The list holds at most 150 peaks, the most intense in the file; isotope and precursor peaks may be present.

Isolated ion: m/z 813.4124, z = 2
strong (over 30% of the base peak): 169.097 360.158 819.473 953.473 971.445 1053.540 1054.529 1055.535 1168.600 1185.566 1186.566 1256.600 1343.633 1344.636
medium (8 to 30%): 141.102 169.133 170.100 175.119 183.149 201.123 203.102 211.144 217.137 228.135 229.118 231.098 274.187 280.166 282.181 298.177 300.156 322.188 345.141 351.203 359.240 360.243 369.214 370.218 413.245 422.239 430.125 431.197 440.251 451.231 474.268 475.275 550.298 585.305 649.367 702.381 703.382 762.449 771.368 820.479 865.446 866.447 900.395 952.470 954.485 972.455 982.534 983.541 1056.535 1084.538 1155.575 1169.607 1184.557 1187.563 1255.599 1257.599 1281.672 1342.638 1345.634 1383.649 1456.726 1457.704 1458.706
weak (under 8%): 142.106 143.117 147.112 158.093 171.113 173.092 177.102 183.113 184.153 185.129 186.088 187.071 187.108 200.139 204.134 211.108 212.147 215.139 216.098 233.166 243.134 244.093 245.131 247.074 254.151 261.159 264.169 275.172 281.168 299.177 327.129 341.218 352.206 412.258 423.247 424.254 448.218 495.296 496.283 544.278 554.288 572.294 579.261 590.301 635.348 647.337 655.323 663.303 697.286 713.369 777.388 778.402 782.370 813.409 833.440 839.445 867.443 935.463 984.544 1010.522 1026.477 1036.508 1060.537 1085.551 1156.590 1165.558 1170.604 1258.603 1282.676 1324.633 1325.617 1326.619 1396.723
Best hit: TENLDAYGLVVEFR
Confidence in the match: 99%
Could also be: none
Modified residues: none
Chemical formula: C73H112N18O24
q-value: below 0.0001
From protein: Uncharacterized protein (B9G79_16645, A0A1Z3NC78)
Species: Bdellovibrio bacteriovorus
Observed mass: 1624.810 Da
Matched peaks: 158.093 [y1-17], 175.119 [y1], 203.102 [a2], 231.098 [b2], 322.188 [y2], 327.129 [b3-18], 345.141 [b3], 451.231 [y3], 550.298 [y4], 649.367 [y5], 762.449 [y6], 813.409 [parent^2], 819.473 [y7], 820.479 [y7 isotope], 982.534 [y8], 983.541 [y8 isotope], 984.544 [y8 2nd isotope], 1168.600 [y10], 1169.607 [y10 isotope], 1170.604 [y10 2nd isotope]
Likely also present: APISAMTSYIDDALR [z=2] - 169.097 [b2], 282.181 [b3], 359.240 [y3], 369.214 [b4], 440.251 [b5], 474.268 [y4], 702.381 [y6], 865.446 [y7], 952.470 [y8], 1184.557 [y10], 1255.599 [y11], 1342.638 [y12]

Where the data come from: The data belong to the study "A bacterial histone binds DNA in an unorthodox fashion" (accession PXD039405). Recorded for this sample: organism: Bdellovibrio bacteriovorus; material: cells; extract: whole cell extract; method: Q Exactive, HCD, 120 min gradient. Proteins were subjected to digestion with trypsin. Fragmentation used: HCD.